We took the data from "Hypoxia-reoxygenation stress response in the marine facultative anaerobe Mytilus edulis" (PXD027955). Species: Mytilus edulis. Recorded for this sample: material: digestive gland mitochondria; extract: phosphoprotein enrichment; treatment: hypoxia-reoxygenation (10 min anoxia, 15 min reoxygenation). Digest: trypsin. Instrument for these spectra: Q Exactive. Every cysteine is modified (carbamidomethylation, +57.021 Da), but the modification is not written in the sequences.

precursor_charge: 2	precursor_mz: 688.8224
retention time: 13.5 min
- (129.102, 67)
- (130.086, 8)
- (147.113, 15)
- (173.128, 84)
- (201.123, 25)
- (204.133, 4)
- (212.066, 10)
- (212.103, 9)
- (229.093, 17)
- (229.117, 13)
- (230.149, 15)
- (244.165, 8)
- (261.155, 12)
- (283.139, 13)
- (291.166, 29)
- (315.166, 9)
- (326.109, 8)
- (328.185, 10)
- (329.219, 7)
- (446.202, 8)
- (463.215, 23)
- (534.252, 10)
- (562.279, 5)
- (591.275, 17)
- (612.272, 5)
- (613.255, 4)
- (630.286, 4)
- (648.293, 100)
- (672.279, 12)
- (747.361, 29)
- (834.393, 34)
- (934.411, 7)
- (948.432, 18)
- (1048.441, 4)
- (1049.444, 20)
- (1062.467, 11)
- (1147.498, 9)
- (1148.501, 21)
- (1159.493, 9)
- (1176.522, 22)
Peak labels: y8 at 648.293 | a2 at 173.128 | y1-H2O at 129.102 | y10 at 834.393 | y3 at 291.166 | y9 at 747.361 | b2 at 201.123 | y5 at 463.215 | y13 at 1176.522 | y11 at 948.432 | y7 at 591.275 | int(NN) at 229.093 | y1 at 147.113 | y6 at 534.252 | y13-NH3 at 1159.493 | b3 at 315.166 | y1-NH3 at 130.086 | b6-H2O at 612.272 | b6 at 630.286 | y2 at 204.133 | b6-NH3 at 613.255
Likeliest peptide: TVNNNSVGGAGDSGK
Certainty: 99%
Next best: none
Modified residues: none
Molecular formula: C53H89N19O24
Monoisotopic mass: 1375.6328 Da
Matched intensity: 72%
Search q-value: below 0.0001
From protein: Microtubule-associated protein RP/EB family member 1 (MEDL_23786, A0A8S3RY54)
Protein's organism: Mytilus edulis
Observed mass: 1375.630 Da
Order taken from the database: T1-V2, G11-D12